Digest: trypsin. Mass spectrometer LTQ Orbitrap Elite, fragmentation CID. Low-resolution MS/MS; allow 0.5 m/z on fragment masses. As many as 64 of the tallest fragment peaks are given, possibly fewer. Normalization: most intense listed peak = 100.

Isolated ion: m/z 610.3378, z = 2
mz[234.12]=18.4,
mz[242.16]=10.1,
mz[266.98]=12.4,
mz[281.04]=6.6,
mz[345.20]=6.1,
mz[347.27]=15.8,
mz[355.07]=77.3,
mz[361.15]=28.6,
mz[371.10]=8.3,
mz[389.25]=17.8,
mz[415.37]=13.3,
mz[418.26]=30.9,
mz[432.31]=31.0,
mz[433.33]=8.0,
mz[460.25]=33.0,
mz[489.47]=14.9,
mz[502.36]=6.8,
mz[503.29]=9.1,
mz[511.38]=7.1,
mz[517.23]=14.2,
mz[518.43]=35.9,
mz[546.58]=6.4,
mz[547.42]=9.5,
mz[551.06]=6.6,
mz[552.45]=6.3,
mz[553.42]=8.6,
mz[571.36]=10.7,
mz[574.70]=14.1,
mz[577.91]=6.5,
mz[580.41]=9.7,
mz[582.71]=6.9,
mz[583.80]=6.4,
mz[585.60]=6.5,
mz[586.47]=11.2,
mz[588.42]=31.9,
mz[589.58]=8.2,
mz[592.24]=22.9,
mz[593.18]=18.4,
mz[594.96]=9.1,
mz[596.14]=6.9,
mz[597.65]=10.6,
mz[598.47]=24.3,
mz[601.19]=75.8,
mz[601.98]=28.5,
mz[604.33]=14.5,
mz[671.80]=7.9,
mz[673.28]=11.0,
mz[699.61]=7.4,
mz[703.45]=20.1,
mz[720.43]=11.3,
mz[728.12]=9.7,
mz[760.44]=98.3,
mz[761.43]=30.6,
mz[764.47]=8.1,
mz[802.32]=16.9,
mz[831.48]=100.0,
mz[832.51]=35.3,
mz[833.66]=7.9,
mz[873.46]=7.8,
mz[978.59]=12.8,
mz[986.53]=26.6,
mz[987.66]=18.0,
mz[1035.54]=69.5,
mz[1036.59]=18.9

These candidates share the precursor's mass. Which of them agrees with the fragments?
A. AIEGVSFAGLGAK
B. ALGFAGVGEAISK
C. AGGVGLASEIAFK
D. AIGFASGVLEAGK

B - ALGFAGVGEAISK. The number of matched b and y ions is 5 for A, 21 for B, 3 for C and 15 for D.

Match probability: 0.99
Annotated peaks:
234.12 → y2+
242.16 → b3+
347.27 → y3+
361.15 → a4+
389.25 → b4+
418.26 → y4+
432.31 → a5+
460.25 → b5+
517.23 → b6+
518.43 → y11++
547.42 → y5+
601.19 → parent-H2O++
604.33 → y6+
673.28 → b8+
703.45 → y7+
760.44 → y8+
761.43 → y8+ isotope
802.32 → b9+
831.48 → y9+
832.51 → y9+ isotope
873.46 → b10+
978.59 → y10+
986.53 → b11+
987.66 → b11+ isotope
1035.54 → y11+
1036.59 → y11+ isotope